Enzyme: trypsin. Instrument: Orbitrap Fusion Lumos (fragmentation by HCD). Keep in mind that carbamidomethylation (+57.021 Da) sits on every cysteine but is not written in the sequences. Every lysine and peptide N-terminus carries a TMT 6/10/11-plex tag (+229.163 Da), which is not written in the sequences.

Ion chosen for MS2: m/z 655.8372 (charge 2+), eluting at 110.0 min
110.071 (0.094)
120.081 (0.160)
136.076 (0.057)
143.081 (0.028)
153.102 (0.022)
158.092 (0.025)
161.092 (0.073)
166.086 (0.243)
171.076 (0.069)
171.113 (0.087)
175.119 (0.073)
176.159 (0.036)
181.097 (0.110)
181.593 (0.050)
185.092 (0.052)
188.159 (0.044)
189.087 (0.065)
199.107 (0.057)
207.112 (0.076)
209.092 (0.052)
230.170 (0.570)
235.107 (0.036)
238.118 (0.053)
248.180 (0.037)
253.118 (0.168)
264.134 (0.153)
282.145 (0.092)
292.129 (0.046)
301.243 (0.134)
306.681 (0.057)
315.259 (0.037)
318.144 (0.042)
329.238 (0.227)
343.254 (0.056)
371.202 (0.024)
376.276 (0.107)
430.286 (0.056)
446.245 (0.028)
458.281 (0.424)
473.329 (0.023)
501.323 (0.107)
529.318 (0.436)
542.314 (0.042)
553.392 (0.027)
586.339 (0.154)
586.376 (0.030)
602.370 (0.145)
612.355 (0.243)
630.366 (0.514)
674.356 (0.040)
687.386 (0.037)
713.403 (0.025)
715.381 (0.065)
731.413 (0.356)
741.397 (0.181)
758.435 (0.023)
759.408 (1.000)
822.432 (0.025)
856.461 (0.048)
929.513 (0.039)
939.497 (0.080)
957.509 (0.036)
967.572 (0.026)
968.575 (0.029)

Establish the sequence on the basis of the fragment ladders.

With a charge of 2+, the precursor at m/z 655.8372 amounts to 1309.660 Da as a neutral molecule.

b ladder (N-terminus first), start = proton (1.007):
b1 329.238: +328.231 = V with the terminal +229.16
b2 458.281: +129.043 = E
b3 529.318: +71.037 = A
b4 630.366: +101.048 = T
b5 759.408: +129.042 = E
b6 856.461: +97.053 = P
b7 957.509: +101.048 = T
Spacing between the final b ion and MH+ minus water: 335.15 = a gap, left open

Sequence with mass gaps: VEATEPT(335.15 Da).

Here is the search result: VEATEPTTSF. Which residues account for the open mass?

- TSF: calculated 335.148, observed 335.15
Its calculated mass is 1309.660 Da, and the precursor gives 1309.660.

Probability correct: 0.99
Fragment assignments:
m/z 120.081: imm F
m/z 161.092: TS-28 internal
m/z 166.086: y1
m/z 171.076: TS-18 internal
m/z 171.113: PT-28 internal
m/z 181.097: PT-18 internal
m/z 189.087: TS internal
m/z 199.107: PT internal
m/z 230.170: cleaved tag
m/z 235.107: y2-18
m/z 253.118: y2
m/z 301.243: a1
m/z 329.238: b1
m/z 430.286: a2
m/z 458.281: b2
m/z 501.323: a3
m/z 529.318: b3
m/z 602.370: a4
m/z 612.355: b4-18
m/z 630.366: b4
m/z 731.413: a5
m/z 741.397: b5-18
m/z 759.408: b5
m/z 856.461: b6
m/z 929.513: a7
m/z 939.497: b7-18
m/z 957.509: b7